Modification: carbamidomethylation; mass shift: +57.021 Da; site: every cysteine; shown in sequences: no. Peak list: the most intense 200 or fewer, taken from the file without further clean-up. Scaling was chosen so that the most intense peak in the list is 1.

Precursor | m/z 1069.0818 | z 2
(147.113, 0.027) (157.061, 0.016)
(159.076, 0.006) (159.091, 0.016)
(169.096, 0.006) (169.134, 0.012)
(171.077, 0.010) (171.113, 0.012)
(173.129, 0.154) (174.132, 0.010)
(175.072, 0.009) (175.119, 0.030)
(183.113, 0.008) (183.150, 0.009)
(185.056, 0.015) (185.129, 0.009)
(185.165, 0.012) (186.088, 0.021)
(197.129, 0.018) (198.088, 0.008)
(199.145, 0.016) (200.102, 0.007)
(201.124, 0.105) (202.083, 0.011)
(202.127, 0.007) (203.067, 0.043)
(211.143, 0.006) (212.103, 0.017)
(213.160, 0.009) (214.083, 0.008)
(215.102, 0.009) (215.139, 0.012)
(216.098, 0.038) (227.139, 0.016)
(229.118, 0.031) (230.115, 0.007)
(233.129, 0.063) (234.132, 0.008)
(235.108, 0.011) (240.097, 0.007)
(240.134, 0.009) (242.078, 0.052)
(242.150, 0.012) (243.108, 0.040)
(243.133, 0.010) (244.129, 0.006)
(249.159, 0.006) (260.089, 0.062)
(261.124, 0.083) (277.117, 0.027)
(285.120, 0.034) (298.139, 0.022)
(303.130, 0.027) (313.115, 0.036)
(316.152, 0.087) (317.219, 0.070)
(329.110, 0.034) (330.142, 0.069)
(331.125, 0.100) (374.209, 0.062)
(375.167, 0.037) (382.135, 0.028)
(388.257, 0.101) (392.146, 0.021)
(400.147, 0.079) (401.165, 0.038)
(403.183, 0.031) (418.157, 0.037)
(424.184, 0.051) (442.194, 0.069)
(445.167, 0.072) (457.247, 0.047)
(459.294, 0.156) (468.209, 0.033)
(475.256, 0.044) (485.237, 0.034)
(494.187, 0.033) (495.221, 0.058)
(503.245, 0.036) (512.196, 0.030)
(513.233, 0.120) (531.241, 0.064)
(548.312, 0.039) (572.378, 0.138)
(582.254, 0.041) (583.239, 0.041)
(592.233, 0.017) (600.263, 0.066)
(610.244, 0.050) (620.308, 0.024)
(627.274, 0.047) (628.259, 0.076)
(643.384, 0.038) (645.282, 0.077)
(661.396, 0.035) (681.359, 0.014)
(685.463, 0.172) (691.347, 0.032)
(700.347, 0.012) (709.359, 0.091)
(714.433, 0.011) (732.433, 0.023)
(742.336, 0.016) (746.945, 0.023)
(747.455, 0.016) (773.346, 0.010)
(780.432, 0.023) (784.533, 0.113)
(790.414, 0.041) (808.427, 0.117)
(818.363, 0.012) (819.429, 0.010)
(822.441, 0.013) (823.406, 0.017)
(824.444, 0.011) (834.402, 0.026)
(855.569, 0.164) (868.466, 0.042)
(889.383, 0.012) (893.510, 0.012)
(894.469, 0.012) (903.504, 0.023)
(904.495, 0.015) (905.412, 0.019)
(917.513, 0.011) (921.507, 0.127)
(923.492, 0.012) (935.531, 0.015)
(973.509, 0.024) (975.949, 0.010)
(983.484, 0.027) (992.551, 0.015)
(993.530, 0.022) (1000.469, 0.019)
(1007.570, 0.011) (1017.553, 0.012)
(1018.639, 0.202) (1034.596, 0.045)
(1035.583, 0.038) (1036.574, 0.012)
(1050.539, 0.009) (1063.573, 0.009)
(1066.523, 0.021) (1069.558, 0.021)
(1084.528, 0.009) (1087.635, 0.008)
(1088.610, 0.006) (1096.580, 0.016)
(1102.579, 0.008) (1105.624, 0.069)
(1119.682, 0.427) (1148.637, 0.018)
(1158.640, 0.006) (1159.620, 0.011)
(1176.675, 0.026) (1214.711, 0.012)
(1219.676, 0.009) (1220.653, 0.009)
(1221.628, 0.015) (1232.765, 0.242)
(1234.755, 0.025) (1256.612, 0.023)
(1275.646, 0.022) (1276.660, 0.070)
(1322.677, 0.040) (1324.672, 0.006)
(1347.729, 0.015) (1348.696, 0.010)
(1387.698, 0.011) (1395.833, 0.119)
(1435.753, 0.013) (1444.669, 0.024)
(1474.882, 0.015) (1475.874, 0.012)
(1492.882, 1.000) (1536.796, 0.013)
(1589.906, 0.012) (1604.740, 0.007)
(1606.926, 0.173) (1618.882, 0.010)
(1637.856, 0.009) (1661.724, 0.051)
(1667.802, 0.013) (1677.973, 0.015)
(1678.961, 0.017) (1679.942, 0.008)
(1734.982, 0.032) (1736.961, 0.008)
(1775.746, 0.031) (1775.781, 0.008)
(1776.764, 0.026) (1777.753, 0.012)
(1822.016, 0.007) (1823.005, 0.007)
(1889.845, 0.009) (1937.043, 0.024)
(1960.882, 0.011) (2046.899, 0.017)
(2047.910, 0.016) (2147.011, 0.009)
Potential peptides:
1) SIDSGANPYLTYAVLLAAGLK [near certain]
Modified residues: none
Elemental formula: C98H157N23O30
Error: +1.1 ppm
Bonds covered: 18 of 20
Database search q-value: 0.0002
Protein's organism: Streptomyces rimosus
Observed mass: 2136.149 Da
Residues the ladder does not order: S1-I2, G19-L20
Explained peaks: 1492.882 (y14), 1119.682 (y11), 1232.765 (y12), 1018.639 (y10), 1606.926 (y15), 685.463 (y7), 855.569 (y9), 459.294 (y5), 173.129 (a2), 572.378 (y6), 513.233 (b6-H2O), 1395.833 (y13), 784.533 (y8), 201.124 (b2), 388.257 (y4), 331.125 (DSGA internal), 709.359 (PYLTYA internal), 316.152 (b3), 261.124 (PY internal), 645.282 (b7), 628.259 (b7-NH3), 317.219 (y3), 330.142 (SGAN internal), 442.194 (b5-H2O), 531.241 (b6), 233.129 (PY-CO internal), 374.209 (PYL internal), 260.089 (DSG internal), 242.078 (DSG-H2O internal), 627.274 (b7-H2O), 475.256 (PYLT internal), 203.067 (DS internal), 243.108 (GAN internal), 216.098 (SGA internal), 375.167 (NPY internal), 503.245 (a6), 1734.982 (y17), 403.183 (b4), 229.118 (ID internal), 147.113 (y1), 1937.043 (y19), 746.945 (y14++), 298.139 (b3-H2O), 186.088 (AN internal), 1000.469 (b10-H2O), 197.129 (LT-H2O internal), 212.103 (NP internal), 742.336 (b8), 1474.882 (y14-H2O), 1677.973 (y16), 185.056 (DS-H2O internal), 1475.874 (y14-H2O 13C), 215.139 (LT internal), 171.113 (AV internal), 242.150 (AGL internal), 1589.906 (y15-NH3), 185.165 (VL-CO internal), 235.108 (YA internal), 174.132 (a2 13C), 213.160 (VL internal), 175.072 (DS-CO internal), 185.129 (LA internal), 183.113 (b2-H2O), 198.088 (SGA-H2O internal), 234.132 (PY-CO internal 13C), 202.127 (b2 13C), 1823.005 (y18 13C), 1822.016 (y18), 200.102 (AAG internal)

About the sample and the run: Species of origin: Streptomyces rimosus subsp. rimosus. Experimental condition: material: cells. The enzyme used for digestion was trypsin. Data were collected on Q Exactive HF. These are deconvoluted peaks, so an ion of higher charge, the precursor included, can appear at its 1+ m/z.